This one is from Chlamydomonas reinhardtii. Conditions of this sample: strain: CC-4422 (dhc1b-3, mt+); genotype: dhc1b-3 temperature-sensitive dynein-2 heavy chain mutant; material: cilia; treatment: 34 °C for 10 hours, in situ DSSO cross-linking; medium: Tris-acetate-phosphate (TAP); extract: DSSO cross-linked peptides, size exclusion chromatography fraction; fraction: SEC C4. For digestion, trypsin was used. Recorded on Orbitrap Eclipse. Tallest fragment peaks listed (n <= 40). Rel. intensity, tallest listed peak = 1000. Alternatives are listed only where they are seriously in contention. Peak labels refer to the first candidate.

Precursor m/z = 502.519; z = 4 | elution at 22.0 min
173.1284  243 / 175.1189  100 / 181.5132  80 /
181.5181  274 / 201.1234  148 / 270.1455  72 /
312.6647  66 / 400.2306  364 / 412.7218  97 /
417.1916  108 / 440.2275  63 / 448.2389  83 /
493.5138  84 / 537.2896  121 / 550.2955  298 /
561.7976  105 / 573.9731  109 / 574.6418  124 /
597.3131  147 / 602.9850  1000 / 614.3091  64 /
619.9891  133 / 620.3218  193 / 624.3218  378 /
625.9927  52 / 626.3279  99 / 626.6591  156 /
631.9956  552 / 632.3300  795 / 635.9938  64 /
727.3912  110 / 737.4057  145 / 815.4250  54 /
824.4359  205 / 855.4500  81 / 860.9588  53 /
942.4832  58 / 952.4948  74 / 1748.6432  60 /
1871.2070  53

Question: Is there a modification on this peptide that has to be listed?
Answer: No, there is none to report.

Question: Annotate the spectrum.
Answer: 173.1284 a2, 175.1189 y1, 201.1234 b2, 270.1455 b3-18, 312.6647 y5^2, 400.2306 y3, 412.7218 y7^2, 537.2896 y4, 550.2955 y14^3, 573.9731 y15^3, 602.9850 y16^3, 624.3218 y5, 631.9956 y17^3, 632.3300 y17^3 13C, 737.4057 y6, 824.4359 y7, 952.4948 y8

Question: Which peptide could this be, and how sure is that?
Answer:
1) LSSAMRPALQQSLSHPQR [confident, 99%]

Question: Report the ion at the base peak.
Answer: m/z 602.9850 = y16^3; the last 16 residues (SAMRPALQQSLSHPQR), charge 3+.

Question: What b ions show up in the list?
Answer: b2.